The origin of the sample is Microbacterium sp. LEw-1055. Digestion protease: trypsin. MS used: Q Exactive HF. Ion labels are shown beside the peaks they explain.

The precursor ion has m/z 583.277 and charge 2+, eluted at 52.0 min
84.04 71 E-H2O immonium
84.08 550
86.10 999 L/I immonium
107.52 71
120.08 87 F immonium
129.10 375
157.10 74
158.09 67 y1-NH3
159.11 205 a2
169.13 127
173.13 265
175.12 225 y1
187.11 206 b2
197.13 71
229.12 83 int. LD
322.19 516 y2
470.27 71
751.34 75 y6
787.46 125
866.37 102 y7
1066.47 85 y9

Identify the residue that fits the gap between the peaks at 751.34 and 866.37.
The gap comes to 115.03. The residue that fits is aspartate (D), residue mass 115.03.

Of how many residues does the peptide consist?
10 residues.

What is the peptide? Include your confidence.
VSLDENADFR
Confidence in the match: 99%